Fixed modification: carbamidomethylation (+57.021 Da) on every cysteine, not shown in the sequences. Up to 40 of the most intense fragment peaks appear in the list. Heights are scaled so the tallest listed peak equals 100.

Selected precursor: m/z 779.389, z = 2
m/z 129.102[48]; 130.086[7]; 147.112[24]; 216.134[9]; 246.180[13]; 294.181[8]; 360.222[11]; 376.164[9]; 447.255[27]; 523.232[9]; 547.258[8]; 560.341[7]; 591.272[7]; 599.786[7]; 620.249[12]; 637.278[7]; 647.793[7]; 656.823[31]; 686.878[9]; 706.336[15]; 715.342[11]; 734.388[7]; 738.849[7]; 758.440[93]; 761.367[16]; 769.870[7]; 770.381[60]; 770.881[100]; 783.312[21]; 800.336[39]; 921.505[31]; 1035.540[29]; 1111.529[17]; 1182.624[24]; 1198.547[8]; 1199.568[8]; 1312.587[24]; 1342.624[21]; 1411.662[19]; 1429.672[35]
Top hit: KSCFNYPTLSNVK (99%)
Explained intensity: 89% | Cleavages seen: 11 of 12 | Precursor neutral mass: 1556.763 Da | Stretches of unproven order: P7-T8
Interpreted peaks:
* 129.102 = y1-H2O
* 130.086 = y1-NH3
* 147.112 = y1
* 216.134 = b2
* 246.180 = y2
* 360.222 = y3
* 376.164 = b3
* 447.255 = y4
* 523.232 = b4
* 547.258 = b9-H2O++
* 560.341 = y5
* 591.272 = b10-NH3++
* 599.786 = b10++
* 620.249 = b5-NH3
* 637.278 = b5
* 647.793 = b11-H2O++
* 706.336 = b12++
* 715.342 = y12++
* 758.440 = y7
* 770.381 = parent-H2O++
* 770.881 = parent-NH3++
* 783.312 = b6-NH3
* 800.336 = b6
* 921.505 = y8
* 1035.540 = y9
* 1111.529 = b9
* 1182.624 = y10
* 1198.547 = b10
* 1312.587 = b11
* 1342.624 = y11
* 1411.662 = b12
* 1429.672 = y12

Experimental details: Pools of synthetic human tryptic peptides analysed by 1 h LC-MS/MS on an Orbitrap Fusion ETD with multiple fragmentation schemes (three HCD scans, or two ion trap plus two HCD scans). The method of fragmentation was HCD. The peptides are synthetic standards.